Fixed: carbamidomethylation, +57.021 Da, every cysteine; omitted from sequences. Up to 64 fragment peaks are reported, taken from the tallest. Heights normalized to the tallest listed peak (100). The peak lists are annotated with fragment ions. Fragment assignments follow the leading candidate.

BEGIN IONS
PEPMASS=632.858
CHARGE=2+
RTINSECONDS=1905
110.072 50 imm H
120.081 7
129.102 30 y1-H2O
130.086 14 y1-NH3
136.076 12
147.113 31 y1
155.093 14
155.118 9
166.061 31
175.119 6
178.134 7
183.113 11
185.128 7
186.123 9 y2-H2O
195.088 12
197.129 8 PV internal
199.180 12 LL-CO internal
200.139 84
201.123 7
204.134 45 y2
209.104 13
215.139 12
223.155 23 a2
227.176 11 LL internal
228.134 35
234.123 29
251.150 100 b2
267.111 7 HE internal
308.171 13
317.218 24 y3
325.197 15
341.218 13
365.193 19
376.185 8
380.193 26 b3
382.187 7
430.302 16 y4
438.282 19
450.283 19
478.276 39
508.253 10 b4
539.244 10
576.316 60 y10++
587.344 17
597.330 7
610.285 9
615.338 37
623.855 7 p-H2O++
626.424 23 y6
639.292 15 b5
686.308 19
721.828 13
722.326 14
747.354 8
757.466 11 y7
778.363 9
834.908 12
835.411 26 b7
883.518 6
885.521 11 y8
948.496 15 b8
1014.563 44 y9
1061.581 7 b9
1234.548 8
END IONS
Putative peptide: LHEQMPVLLGK
Match probability: 99%
Mods: none | Calculated monoisotopic mass: 1263.7009 Da | Backbone bonds with an ion: 9 of 10 | Protein's organism: Psylliodes chrysocephalus | Measured neutral mass: 1263.701 Da

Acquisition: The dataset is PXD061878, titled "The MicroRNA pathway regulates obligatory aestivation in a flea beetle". The sample comes from Psylliodes chrysocephalus. Experimental condition: material: whole body, adult females (pool of 4). Peptides were produced with trypsin as the protease. Spectra were recorded on Q Exactive using HCD fragmentation.